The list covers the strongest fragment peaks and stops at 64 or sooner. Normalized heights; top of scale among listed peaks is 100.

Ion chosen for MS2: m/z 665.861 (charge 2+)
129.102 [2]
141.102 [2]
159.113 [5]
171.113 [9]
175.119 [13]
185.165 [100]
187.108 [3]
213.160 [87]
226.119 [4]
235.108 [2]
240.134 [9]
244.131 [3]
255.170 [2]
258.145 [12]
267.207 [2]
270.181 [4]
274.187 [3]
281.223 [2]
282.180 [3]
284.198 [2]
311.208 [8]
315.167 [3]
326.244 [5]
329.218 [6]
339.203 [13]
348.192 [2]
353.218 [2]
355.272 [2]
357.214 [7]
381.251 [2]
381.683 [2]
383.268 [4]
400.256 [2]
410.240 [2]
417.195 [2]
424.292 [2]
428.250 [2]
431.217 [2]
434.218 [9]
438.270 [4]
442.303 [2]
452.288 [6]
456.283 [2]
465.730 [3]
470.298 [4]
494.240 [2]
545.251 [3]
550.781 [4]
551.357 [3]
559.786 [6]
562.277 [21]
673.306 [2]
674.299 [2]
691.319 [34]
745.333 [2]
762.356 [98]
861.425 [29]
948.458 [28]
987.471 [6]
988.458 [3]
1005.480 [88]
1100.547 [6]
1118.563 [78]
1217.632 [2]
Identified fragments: int(SV-CO) (159.113) | int(LG) (171.113) | y1 (175.119) | a2 (185.165) | int(SV) (187.108) | b2 (213.160) | int(GSV-H2O) (226.119) | int(LGS-H2O) (240.134) | int(GSV) (244.131) | int(LGS) (258.145) | int(VLG) (270.181) | y2 (274.187) | int(GSVA) (315.167) | b3 (326.244) | a4 (355.272) | int(VLGS) (357.214) | y6 2+ (381.683) | b4 (383.268) | y3-NH3 (417.195) | y7 2+ (431.217) | y3 (434.218) | a5 (442.303) | b5-H2O (452.288) | y8-H2O 2+ (465.730) | b5 (470.298) | y9-H2O 2+ (494.240) | y4-NH3 (545.251) | y10-H2O 2+ (550.781) | b6-H2O (551.357) | y10 2+ (559.786) | y4 (562.277) | y5-H2O (673.306) | y5-NH3 (674.299) | y5 (691.319) | y6-NH3 (745.333) | y6 (762.356) | y7 (861.425) | y8 (948.458) | y9-H2O (987.471) | y9-NH3 (988.458) | y9 (1005.480) | y10-H2O (1100.547) | y10 (1118.563) | y11 (1217.632)
What it could be:
1. LVLGSVAEQC[+57.0215]VR 99%
Modifications: carbamidomethylation on C10
Calculated mass: 1329.7075 Da
Backbone bonds with an ion: 11 of 11
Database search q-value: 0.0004
Source protein: Universal stress family protein (C7S16_5679, A0AAW9CQP1)
Location: 124-135
Measured neutral mass: 1329.707 Da

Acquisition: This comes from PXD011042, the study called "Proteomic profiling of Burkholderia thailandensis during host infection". The study's record names Homo sapiens and Burkholderia thailandensis. Peptides were produced with trypsin as the protease. Measurements were performed with Q Exactive as the instrument.